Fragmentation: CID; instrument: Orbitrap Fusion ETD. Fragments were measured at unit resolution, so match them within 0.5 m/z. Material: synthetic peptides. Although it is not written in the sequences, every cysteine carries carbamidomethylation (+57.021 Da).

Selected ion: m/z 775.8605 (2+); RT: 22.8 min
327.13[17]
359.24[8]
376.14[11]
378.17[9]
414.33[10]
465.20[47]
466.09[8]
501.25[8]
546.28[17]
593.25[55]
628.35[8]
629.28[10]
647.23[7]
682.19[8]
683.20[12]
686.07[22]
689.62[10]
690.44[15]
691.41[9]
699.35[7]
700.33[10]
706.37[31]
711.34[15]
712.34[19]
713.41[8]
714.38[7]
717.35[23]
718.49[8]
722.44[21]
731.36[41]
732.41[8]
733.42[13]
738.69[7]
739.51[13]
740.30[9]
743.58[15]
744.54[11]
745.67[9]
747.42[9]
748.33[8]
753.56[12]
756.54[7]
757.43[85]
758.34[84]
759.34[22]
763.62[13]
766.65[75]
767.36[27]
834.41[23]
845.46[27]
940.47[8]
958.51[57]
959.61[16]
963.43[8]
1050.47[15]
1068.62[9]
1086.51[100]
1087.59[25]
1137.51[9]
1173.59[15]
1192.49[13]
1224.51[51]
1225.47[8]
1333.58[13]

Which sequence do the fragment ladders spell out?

For the precursor at m/z 775.8605 in charge state 2+, the neutral mass is 1549.706 Da.

Series: y; read from: C-terminus; start: water plus a proton (19.018):
y 378.17: +359.15 = a stretch that the mass alone does not identify
y 465.20: +87.03 = S
y 593.25: +128.05 = K/Q
y 706.37: +113.12 = L/I
y 834.41: +128.04 = K/Q
y 963.43: +129.02 = E
y 1050.47: +87.04 = S
y 1137.51: +87.04 = S
y 1224.51: +87.00 = S
Final y -> MH+: 326.20 = a mass that would fit Y + Y

b series (read from the N-terminus; start 1.007, a proton):
b 327.13: +326.12 = a mass that would fit Y + Y
b 414.33: +87.20 = S
b 501.25: +86.92 = S
b 717.35: +216.10 = a gap that could be D + T, or E + S
b 845.46: +128.11 = K/Q
b 958.51: +113.05 = L/I
b 1086.51: +128.00 = K/Q
b 1173.59: +87.08 = S
b 1333.58: +159.99 = C(+57.02)
Step from the final b ion to the whole peptide (MH+ - H2O): 199.12 = a gap that could be A + K/Q

That gives [326.12 Da]SSSE(K/Q)L(K/Q)SC[199.12 Da]; these steps do not settle the rest. I and L are not distinguished.

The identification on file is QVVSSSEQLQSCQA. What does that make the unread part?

QVV weighs 326.195, for the gap of 326.12.
QA weighs 199.096, for the gap of 199.12.
The whole peptide comes to 1549.704 Da, against 1549.706 measured.

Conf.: 0.98
Labelled peaks: 1086.51 [b_10] | 766.65 [prec-H2O++] | 958.51 [b_9] | 593.25 [y_5] | 1224.51 [y_11] | 465.20 [y_4] | 706.37 [y_6] | 845.46 [b_8] | 1087.59 [b_10 13C] | 834.41 [y_7] | 717.35 [b_7] | 327.13 [b_3] | 959.61 [b_9 13C] | 1173.59 [b_11] | 1050.47 [y_9] | 1333.58 [b_12] | 700.33 [b_7-NH3] | 414.33 [b_4] | 1137.51 [y_10] | 1068.62 [b_10-H2O] | 378.17 [y_3] | 466.09 [y_4 13C] | 1225.47 [y_11 13C] | 940.47 [b_9-H2O] | 501.25 [b_5] | 963.43 [y_8] | 718.49 [b_7 13C] | 699.35 [b_7-H2O]